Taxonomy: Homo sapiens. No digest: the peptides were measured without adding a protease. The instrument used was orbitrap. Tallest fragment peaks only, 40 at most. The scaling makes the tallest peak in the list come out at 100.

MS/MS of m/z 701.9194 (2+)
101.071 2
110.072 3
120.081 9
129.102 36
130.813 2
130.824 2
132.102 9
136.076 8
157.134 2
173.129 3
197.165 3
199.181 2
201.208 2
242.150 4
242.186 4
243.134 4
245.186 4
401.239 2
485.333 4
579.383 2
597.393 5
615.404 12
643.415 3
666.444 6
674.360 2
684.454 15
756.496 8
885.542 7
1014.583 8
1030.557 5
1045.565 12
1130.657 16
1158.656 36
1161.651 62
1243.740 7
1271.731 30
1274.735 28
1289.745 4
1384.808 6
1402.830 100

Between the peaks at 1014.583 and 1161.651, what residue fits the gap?
The interval measures 147.068 and matches phenylalanine (F), residue mass 147.068.

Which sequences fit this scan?
KLFEEIREILL (confidence 99%)

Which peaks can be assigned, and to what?
132.102: y1, 245.186: y2, 643.415: y5, 756.496: y6, 885.542: y7, 1014.583: y8, 1161.651: y9, 1274.735: y10, 242.186: b2, 1045.565: b8, 1158.656: b9, 1271.731: b10, 1130.657: a9, 1243.740: a10, 1402.830: prec, 243.134: int EI, 120.081: imm(F)

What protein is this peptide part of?
T-complex protein 11-like protein 2 (TCP11L2, Q8N4U5), residues 131 to 141.

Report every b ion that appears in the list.
b2, b8, b9 and b10.

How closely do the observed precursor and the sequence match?
Against the calculated m/z of 701.9189, the error is +0.8 ppm.